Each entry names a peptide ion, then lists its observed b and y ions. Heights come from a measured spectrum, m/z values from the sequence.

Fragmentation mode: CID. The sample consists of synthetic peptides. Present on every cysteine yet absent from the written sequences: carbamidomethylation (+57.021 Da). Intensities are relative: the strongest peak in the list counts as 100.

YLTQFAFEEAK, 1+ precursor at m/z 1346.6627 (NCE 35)
```text
476.235	16 y4
506.261	7 b4
623.304	71 y5
653.329	9 b5
694.341	62 y6
724.366	28 b6
841.409	71 y7
871.435	24 b7
969.468	21 y8
1000.477	42 b8
1070.515	100 y9
1129.520	53 b9
1183.599	17 y10
1200.557	37 b10
```

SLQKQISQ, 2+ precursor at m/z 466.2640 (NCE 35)
```text
147.076	21 y1
201.123	32 b2
234.108	58 y2
302.177	1 y5++
329.182	11 b3
347.193	7 y3
349.713	3 b6++
366.206	78 y6++
393.229	7 b7++
422.748	6 y7++
457.277	100 b4
475.251	4 y4
585.336	10 b5
603.346	46 y5
698.420	90 b6
731.405	74 y6
785.452	55 b7
```

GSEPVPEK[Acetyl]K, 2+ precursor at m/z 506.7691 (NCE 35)
```text
147.113	2 y1
272.160	1 y4++
274.103	12 b3
317.218	3 y2
370.221	59 y6++
371.156	12 b4
434.742	14 y7++
446.261	1 y3
470.225	44 b5
478.258	1 y8++
543.314	74 y4
642.382	3 y5
696.320	2 b7
739.435	100 y6
866.425	13 b8
868.477	2 y7
```

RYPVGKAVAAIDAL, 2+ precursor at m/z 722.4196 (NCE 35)
```text
320.172	28 b2
386.727	5 b7++
417.224	3 b3
436.261	8 b8++
464.777	1 y10++
471.780	15 b9++
502.287	3 y5
507.298	5 b10++
514.311	23 y11++
516.293	61 b4
562.837	11 y12++
563.840	25 b11++
573.324	16 y6
621.354	100 b12++
644.369	3 y13++
656.872	8 b13++
672.393	5 y7
701.409	41 b6
743.430	3 y8
772.446	43 b7
871.525	72 y9
928.546	10 y10
942.552	32 b9
1013.589	1 b10
1027.615	3 y11
1124.667	8 y12
1126.673	1 b11
1241.700	15 b12
1287.731	3 y13
```

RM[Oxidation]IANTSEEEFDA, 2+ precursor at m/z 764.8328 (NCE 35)
```text
304.144	1 b2
352.150	6 y3
417.228	4 b3
460.219	2 b8++
481.193	3 y4
488.265	6 b4
524.740	4 b9++
589.261	40 b10++
602.308	9 b5
610.235	6 y5
662.796	33 b11++
703.356	17 b6
720.309	100 b12++
739.278	5 y6
790.388	9 b7
826.310	4 y7
919.430	15 b8
927.358	3 y8
1041.401	4 y9
1048.473	14 b9
1112.438	1 y10
1177.515	23 b10
1324.584	4 b11
```

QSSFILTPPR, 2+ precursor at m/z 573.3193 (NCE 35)
```text
175.119	2 y1
216.098	3 b2
369.224	100 y3
450.198	3 b4
465.774	1 y8++
470.272	44 y4
583.356	37 y5
676.366	7 b6
696.440	12 y6
777.414	21 b7
843.509	6 y7
930.541	9 y8
1017.573	2 y9
```

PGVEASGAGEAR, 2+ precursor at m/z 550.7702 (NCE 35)
```text
155.081	1 b2
175.119	6 y1
246.156	31 y2
254.150	24 b3
359.678	2 y8++
375.199	4 y3
383.193	34 b4
424.199	3 y9++
432.220	18 y4
454.230	27 b5
473.733	9 y10++
502.244	18 y11++
503.257	24 y5
541.262	61 b6
560.279	52 y6
598.283	3 b7
647.311	100 y7
669.320	8 b8
718.348	88 y8
726.342	11 b9
847.390	59 y9
855.384	28 b10
926.421	7 b11
946.459	16 y10
1003.480	19 y11
```

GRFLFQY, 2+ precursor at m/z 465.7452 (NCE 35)
```text
182.081	48 y1
214.130	2 b2
310.140	15 y2
311.179	3 b5++
361.198	12 b3
375.208	45 b6++
437.235	2 y6++
457.208	94 y3
474.282	26 b4
621.351	33 b5
717.361	3 y5
749.409	100 b6
```

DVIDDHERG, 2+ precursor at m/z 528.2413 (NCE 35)
```text
215.103	18 b2
232.140	4 y2
249.625	2 y4++
307.138	7 y5++
328.187	5 b3
361.183	9 y3
364.652	11 y6++
412.675	6 b7++
421.194	100 y7++
443.214	3 b4
470.728	28 y8++
490.725	9 b8++
498.242	17 y4
558.241	1 b5
613.269	17 y5
695.299	5 b6
728.296	52 y6
824.342	5 b7
841.380	27 y7
```

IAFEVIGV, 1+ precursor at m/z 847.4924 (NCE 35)
```text
387.260	1 y4
461.239	6 b4
516.303	2 y5
560.308	77 b5
663.371	4 y6
673.392	100 b6
730.413	38 b7
```

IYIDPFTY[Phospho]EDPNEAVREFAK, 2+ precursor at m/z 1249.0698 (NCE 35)
```text
365.218	1 y3
494.261	2 y4
505.266	2 b4
580.807	2 y10++
638.320	1 y11++
650.362	8 y5
749.387	8 b6
820.468	9 y7
850.435	5 b7
874.880	5 y14++
948.414	50 y15++
949.510	23 y8
996.941	99 y16++
1054.454	11 y17++
1063.553	3 y9
1093.464	5 b8
1110.996	11 y18++
1140.498	4 b18++
1160.606	100 y10
1176.017	5 b19++
1192.528	5 y19++
1222.507	6 b9
1275.633	8 y11
1337.534	28 b10
1404.675	5 y12
1647.705	5 y13
1677.672	3 b13
1748.753	4 y14
1847.778	3 b15
1895.821	3 y15
1992.874	5 y16
```